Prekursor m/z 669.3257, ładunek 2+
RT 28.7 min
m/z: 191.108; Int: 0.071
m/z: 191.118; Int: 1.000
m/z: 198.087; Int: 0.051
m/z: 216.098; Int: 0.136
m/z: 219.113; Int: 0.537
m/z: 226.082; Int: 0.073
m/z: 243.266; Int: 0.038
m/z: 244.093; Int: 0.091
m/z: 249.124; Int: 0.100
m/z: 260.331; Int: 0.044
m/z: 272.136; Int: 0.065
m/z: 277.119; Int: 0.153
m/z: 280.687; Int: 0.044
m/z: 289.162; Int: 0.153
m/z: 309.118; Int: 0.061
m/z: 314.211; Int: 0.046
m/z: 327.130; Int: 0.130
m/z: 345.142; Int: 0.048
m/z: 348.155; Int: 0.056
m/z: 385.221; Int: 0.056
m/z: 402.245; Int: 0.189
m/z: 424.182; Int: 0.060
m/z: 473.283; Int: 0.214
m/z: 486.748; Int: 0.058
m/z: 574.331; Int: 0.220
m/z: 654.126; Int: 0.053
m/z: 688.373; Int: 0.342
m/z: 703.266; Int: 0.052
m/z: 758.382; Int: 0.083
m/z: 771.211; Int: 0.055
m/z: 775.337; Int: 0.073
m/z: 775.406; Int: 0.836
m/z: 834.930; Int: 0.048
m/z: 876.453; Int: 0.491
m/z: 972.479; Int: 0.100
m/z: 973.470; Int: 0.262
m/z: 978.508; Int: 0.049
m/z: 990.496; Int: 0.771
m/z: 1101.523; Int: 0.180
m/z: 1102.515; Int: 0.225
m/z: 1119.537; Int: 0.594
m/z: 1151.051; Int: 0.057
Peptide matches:
1. AFENTSNTALNR - 0.99
PTMs: none | Elemental formula: C55H88N18O21 | Error: -0.2 ppm | Share of listed intensity explained: 91% | Cleavages seen: 9 of 11 | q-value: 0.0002 | Organism: Chlorobaculum tepidum | Order not fixed by the main ion series: A1-F2, N11-R12
Explained peaks:
191.118  a2
198.087  NT-H2O internal
216.098  NT internal
219.113  b2
226.082  EN-H2O internal
244.093  EN internal
249.124  FE-CO internal
272.136  y2-NH3
277.119  FE internal
289.162  y2
327.130  ENT-H2O internal
345.142  ENT internal
348.155  b3
385.221  y3-NH3
402.245  y3
473.283  y4
486.748  y9-H2O++
574.331  y5
688.373  y6
758.382  y7-NH3
775.406  y7
876.453  y8
972.479  y9-H2O
973.470  y9-NH3
990.496  y9
1101.523  y10-H2O
1102.515  y10-NH3
1119.537  y10

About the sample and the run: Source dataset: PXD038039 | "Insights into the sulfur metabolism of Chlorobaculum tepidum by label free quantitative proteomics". Sample species: Chlorobaculum tepidum TLS. Conditions of this sample: material: extracellular sulfur globules; time: 20 hours post incubation. Protein digestion was performed with trypsin. The technique used to fragment the peptides was HCD.